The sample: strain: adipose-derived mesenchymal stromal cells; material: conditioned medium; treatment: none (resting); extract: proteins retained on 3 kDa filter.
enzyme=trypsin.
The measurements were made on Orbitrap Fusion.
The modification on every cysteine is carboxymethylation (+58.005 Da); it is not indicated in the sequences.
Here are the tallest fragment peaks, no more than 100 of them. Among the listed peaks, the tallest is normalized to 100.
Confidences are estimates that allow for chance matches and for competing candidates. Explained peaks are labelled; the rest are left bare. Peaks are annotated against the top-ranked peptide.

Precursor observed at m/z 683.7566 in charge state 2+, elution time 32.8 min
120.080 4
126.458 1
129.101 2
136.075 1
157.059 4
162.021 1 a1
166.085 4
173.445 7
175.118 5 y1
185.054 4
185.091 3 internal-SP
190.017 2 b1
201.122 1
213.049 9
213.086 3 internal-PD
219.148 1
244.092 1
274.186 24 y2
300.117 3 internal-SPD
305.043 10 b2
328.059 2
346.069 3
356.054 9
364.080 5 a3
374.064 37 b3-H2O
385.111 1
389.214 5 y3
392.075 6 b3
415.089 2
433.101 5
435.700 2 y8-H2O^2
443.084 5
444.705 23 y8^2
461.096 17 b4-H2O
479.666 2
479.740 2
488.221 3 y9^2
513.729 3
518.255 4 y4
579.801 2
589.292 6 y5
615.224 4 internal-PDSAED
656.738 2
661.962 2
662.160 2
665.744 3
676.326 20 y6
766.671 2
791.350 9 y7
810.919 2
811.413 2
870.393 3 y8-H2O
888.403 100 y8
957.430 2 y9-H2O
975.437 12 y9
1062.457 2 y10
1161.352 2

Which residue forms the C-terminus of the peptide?
It is arginine (R).

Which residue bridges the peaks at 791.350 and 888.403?
The separation is 97.053, consistent with proline (P) at residue mass 97.053.

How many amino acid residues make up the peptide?
Length: 12 residues.

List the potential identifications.
[Formyl]-CDSSPDSAEDVR
Confidence in the match: fairly high, 90%

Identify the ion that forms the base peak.
m/z: 888.403 | Ion: y8 | Description: the last 8 residues (PDSAEDVR), charge 1+

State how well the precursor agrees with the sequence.
Calculation gives m/z 683.7568, hence an error of -0.3 ppm.

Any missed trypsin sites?
No.

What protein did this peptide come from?
Alpha-2-HS-glycoprotein (AHSG, P02765), residues 132 to 143; it is shared, with other genes numbering 1.